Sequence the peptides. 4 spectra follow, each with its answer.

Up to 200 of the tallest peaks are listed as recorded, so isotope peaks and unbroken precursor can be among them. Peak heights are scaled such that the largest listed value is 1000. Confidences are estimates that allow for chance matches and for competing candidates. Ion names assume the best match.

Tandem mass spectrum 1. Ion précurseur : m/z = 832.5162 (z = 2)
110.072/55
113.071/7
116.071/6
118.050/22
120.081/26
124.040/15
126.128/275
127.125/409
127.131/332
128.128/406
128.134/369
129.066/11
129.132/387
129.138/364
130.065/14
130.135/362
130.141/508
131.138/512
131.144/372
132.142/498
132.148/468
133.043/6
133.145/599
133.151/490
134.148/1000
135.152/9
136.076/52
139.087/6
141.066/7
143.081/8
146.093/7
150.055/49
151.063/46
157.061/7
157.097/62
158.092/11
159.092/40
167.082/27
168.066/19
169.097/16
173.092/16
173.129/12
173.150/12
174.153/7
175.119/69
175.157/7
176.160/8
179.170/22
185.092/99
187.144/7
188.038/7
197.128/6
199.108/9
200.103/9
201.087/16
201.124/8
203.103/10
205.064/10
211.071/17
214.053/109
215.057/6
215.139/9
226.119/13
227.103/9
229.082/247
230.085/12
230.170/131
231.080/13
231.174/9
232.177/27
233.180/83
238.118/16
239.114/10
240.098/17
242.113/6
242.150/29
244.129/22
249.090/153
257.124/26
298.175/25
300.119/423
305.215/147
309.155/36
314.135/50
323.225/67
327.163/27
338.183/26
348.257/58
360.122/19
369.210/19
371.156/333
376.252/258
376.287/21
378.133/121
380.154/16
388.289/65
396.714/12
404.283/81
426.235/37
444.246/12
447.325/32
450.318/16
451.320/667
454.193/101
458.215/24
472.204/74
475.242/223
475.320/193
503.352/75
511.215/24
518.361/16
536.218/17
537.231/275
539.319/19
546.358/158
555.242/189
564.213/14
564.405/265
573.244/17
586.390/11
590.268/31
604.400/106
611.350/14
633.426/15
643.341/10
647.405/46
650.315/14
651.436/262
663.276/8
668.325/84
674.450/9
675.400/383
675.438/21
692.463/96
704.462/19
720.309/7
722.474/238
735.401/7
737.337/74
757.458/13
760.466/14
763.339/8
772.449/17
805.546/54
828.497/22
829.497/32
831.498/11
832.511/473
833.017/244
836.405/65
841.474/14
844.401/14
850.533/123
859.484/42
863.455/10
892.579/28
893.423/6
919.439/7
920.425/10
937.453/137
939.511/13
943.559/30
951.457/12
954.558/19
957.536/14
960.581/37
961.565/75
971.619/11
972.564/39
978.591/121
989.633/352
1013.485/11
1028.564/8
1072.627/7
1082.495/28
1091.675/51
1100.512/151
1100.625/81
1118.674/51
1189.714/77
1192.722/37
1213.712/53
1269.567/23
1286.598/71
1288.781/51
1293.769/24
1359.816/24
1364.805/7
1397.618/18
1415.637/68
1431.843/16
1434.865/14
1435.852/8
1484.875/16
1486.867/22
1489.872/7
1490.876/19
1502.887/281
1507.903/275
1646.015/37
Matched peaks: [(451.32, "y1 +K[+304.2071]"), (564.41, "y2 +L"), (692.46, "y3 +Q"), (805.55, "y4 +L"), (892.58, "y5 +S"), (989.63, "y6 +P"), (1118.67, "y7 +E"), (1189.71, "y8 +A"), (1288.78, "y9 +V"), (376.25, "b1 +[+304.2071]-A"), (475.32, "b2 +V"), (546.36, "b3 +A"), (675.40, "b4 +E"), (772.45, "b5 +P"), (859.48, "b6 +S"), (972.56, "b7 +L"), (1100.63, "b8 +Q"), (1213.71, "b9 +L"), (674.45, "y3-H2O"), (675.44, "y3-NH3"), (971.62, "y6-H2O"), (841.47, "b6-H2O"), (954.56, "b7-H2O"), (348.26, "a1"), (447.33, "a2"), (518.36, "a3"), (647.41, "a4"), (1072.63, "a8"), (832.51, "parent 2+"), (298.18, "int(PSL)"), (314.14, "int(EPS)"), (426.24, "int(PSLQ)"), (539.32, "int(PSLQL)"), (305.22, "whole tag"), (126.13, "tag reporter"), (127.13, "tag reporter"), (127.13, "tag reporter"), (128.13, "tag reporter"), (128.13, "tag reporter"), (129.13, "tag reporter"), (129.14, "tag reporter"), (130.14, "tag reporter"), (130.14, "tag reporter"), (131.14, "tag reporter"), (131.14, "tag reporter"), (132.14, "tag reporter"), (132.15, "tag reporter"), (133.15, "tag reporter"), (133.15, "tag reporter"), (134.15, "tag reporter"), (135.15, "tag reporter"), (833.02, "parent 2+ isotope")]
Possible identities:
- [+304.2071]-AVAEPSLQLK[+304.2071], probability 99%
Elemental formula: C63[13C]14H132N14[15N]4O21

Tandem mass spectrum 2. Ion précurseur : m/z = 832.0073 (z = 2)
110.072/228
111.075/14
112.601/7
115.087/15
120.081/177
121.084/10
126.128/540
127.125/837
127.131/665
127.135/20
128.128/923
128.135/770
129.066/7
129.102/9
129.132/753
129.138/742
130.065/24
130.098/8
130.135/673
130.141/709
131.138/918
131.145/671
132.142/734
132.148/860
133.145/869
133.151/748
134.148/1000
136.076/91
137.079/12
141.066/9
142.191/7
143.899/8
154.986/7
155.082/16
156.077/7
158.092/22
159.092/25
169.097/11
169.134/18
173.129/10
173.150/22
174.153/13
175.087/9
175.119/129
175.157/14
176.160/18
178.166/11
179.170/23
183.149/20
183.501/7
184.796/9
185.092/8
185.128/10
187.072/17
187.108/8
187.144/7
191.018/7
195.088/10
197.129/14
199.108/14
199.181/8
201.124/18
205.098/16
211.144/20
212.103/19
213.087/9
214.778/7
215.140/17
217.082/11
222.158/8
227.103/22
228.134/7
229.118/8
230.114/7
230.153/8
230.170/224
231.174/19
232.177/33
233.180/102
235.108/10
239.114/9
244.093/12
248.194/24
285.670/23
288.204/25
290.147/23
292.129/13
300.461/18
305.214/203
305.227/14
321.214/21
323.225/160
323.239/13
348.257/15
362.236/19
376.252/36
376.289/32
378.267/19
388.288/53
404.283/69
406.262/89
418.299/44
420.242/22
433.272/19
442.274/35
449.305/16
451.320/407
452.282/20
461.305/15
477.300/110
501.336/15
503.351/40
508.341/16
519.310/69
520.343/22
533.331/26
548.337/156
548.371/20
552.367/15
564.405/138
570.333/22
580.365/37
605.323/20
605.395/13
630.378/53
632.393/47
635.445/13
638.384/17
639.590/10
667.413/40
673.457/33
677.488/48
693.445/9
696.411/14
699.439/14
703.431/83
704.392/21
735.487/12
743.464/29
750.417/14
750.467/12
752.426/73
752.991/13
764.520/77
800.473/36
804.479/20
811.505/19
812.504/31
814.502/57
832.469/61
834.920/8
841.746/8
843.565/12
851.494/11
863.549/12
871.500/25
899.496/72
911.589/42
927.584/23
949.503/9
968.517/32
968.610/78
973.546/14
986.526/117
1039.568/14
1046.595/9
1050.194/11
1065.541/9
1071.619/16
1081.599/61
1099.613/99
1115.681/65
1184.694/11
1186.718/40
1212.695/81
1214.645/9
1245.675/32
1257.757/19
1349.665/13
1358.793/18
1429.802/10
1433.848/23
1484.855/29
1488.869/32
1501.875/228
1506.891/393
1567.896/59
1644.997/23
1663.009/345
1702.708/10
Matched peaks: [(451.32, "y1 +K[+304.2071]"), (564.41, "y2 +L"), (677.49, "y3 +L"), (764.52, "y4 +S"), (911.59, "y5 +F"), (968.61, "y6 +G"), (1115.68, "y7 +F"), (1186.72, "y8 +A"), (1257.76, "y9 +A"), (406.26, "b1 +[+304.2071]-T"), (477.30, "b2 +A"), (548.34, "b3 +A"), (752.43, "b5 +FG"), (899.50, "b6 +F"), (986.53, "b7 +S"), (1099.61, "b8 +L"), (1212.70, "b9 +L"), (968.52, "b7-H2O"), (1081.60, "b8-H2O"), (378.27, "a1"), (449.31, "a2"), (520.34, "a3"), (871.50, "a6"), (1071.62, "a8"), (1184.69, "a9"), (1663.01, "parent"), (292.13, "int(GFS)"), (120.08, "imm(F)"), (305.21, "whole tag"), (126.13, "tag reporter"), (127.13, "tag reporter"), (127.13, "tag reporter"), (127.14, "tag reporter"), (128.13, "tag reporter"), (128.14, "tag reporter"), (129.13, "tag reporter"), (129.14, "tag reporter"), (130.14, "tag reporter"), (130.14, "tag reporter"), (131.14, "tag reporter"), (131.15, "tag reporter"), (132.14, "tag reporter"), (132.15, "tag reporter"), (133.15, "tag reporter"), (133.15, "tag reporter"), (134.15, "tag reporter"), (121.08, "imm(F) isotope")]
Possible identities:
- [+304.2071]-TAAFGFSLLK[+304.2071], probability 99%
Elemental formula: C67[13C]14H129N13[15N]4O19

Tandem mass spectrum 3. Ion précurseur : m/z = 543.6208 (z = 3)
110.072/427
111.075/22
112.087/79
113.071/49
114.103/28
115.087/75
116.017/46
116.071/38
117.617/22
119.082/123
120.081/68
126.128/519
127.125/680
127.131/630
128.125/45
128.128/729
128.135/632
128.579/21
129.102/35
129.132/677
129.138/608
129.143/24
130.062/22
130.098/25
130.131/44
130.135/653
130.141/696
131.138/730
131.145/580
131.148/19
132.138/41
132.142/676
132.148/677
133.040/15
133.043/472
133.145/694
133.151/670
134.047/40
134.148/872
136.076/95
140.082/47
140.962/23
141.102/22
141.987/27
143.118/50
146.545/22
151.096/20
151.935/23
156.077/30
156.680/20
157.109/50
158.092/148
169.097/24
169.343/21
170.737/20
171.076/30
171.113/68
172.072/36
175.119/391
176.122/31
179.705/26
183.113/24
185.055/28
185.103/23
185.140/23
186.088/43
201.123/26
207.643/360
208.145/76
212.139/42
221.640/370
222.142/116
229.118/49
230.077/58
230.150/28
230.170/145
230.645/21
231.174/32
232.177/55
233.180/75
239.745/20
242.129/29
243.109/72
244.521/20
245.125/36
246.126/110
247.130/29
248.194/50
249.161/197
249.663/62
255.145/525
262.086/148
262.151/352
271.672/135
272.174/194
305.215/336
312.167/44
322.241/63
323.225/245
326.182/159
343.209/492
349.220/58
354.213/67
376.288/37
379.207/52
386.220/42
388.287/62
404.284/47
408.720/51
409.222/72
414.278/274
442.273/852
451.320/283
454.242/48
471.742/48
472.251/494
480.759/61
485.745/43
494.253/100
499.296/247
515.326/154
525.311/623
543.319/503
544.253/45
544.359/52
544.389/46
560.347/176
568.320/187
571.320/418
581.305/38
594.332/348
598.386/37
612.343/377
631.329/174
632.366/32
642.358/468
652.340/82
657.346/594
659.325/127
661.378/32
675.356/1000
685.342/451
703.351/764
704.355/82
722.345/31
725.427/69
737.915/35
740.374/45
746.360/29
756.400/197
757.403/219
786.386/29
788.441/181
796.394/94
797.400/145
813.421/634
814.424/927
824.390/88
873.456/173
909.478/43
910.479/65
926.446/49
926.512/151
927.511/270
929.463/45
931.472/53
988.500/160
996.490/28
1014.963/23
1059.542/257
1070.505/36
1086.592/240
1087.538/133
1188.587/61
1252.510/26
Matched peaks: [(175.12, "y1 +R"), (272.17, "y2 +P"), (343.21, "y3 +A"), (472.25, "y4 +E"), (571.32, "y5 +V"), (642.36, "y6 +A"), (756.40, "y7 +N"), (813.42, "y8 +G"), (926.51, "y9 +I"), (442.27, "b1 +[+304.2071]-H"), (221.64, "b1 2+"), (703.35, "b3 +TC[+57.0215]"), (408.72, "b4 2+ +I"), (873.46, "b5 +G"), (494.25, "b6 2+ +N"), (157.11, "y1-H2O"), (158.09, "y1-NH3"), (255.15, "y2-NH3"), (326.18, "y3-NH3"), (454.24, "y4-H2O"), (796.39, "y8-NH3"), (909.48, "y9-NH3"), (525.31, "b2-H2O"), (685.34, "b3-H2O"), (485.75, "b6-NH3 2+"), (414.28, "a1"), (515.33, "a2"), (675.36, "a3"), (141.10, "int(AP-CO)"), (143.12, "int(IG-CO)"), (169.10, "int(AP)"), (171.11, "int(IG)"), (172.07, "int(GN)"), (186.09, "int(NA)"), (201.12, "int(VE-CO)"), (229.12, "int(VE)"), (243.11, "int(GNA)"), (262.09, "int(TC[+57.0215])"), (110.07, "imm(H)"), (112.09, "imm(R-NH3)"), (133.04, "imm(C(cam))"), (305.22, "whole tag"), (126.13, "tag reporter"), (127.13, "tag reporter"), (127.13, "tag reporter"), (128.13, "tag reporter"), (128.13, "tag reporter"), (128.14, "tag reporter"), (129.13, "tag reporter"), (129.14, "tag reporter"), (129.14, "tag reporter"), (130.13, "tag reporter"), (130.14, "tag reporter"), (130.14, "tag reporter"), (131.14, "tag reporter"), (131.15, "tag reporter"), (131.15, "tag reporter"), (132.14, "tag reporter"), (132.14, "tag reporter"), (132.15, "tag reporter"), (133.15, "tag reporter"), (133.15, "tag reporter"), (134.15, "tag reporter"), (111.08, "imm(H) isotope"), (134.05, "imm(C(cam)) isotope"), (176.12, "y1 isotope"), (222.14, "b1 2+ isotope"), (704.36, "b3 isotope")]
Possible identities:
- [+304.2071]-HTC[+57.0215]IGNAVEAPR, probability 99%
Elemental formula: C62[13C]7H114N20[15N]2O21S

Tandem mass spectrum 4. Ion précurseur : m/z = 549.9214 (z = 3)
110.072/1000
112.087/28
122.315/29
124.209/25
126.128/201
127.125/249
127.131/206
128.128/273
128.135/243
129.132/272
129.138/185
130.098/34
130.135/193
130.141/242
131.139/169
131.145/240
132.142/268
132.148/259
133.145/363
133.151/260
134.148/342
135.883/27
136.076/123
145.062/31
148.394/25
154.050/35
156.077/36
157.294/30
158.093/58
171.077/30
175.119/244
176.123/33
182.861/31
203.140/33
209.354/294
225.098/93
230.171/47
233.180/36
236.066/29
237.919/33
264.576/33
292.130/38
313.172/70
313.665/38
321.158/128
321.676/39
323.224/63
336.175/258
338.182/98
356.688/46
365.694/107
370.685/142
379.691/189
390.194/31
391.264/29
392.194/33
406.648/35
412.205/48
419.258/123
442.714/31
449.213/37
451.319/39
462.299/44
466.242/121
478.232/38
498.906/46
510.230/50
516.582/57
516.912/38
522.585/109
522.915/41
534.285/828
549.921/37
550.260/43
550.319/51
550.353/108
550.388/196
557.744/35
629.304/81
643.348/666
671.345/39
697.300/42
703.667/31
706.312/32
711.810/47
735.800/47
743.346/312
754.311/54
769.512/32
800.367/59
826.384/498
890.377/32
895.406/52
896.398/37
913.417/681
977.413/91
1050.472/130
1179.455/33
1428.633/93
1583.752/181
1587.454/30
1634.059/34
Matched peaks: [(175.12, "y1 +R"), (338.18, "y2 +Y"), (466.24, "y3 +Q"), (629.30, "y4 +Y"), (743.35, "y5 +N"), (890.38, "y6 +M[+15.9949]"), (977.41, "y7 +S"), (557.74, "y8 2+ +H"), (419.26, "b1 +[+304.2071]-N"), (534.29, "b2 +D"), (671.35, "b3 +H"), (336.18, "b3 2+"), (379.69, "b4 2+ +S"), (510.23, "b6 2+ +M[+15.9949]N"), (158.09, "y1-NH3"), (321.16, "y2-NH3"), (449.21, "y3-NH3"), (826.38, "y6-CH4SO"), (913.42, "y7-CH4SO"), (1050.47, "y8-CH4SO"), (370.69, "b4-H2O 2+"), (391.26, "a1"), (643.35, "a3"), (549.92, "parent 3+"), (225.10, "int(HS)"), (292.13, "int(YQ)"), (110.07, "imm(H)"), (112.09, "imm(R-NH3)"), (136.08, "imm(Y)"), (126.13, "tag reporter"), (127.13, "tag reporter"), (127.13, "tag reporter"), (128.13, "tag reporter"), (128.14, "tag reporter"), (129.13, "tag reporter"), (129.14, "tag reporter"), (130.14, "tag reporter"), (130.14, "tag reporter"), (131.14, "tag reporter"), (131.15, "tag reporter"), (132.14, "tag reporter"), (132.15, "tag reporter"), (133.15, "tag reporter"), (133.15, "tag reporter"), (134.15, "tag reporter"), (176.12, "y1 isotope"), (550.26, "parent 3+ isotope")]
Possible identities:
- [+304.2071]-NDHSM[+15.9949]NYQYR, probability 99%
Elemental formula: C63[13C]7H103N19[15N]2O23S

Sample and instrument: The sample under study is from Python bivittatus. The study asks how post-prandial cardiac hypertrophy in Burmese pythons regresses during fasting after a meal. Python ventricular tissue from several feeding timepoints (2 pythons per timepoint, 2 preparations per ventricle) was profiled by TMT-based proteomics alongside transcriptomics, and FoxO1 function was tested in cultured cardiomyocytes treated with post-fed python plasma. Cleaved with trypsin. Spectrometer: Q Exactive HF-X. Note that fragments of known charge are reported as if singly charged.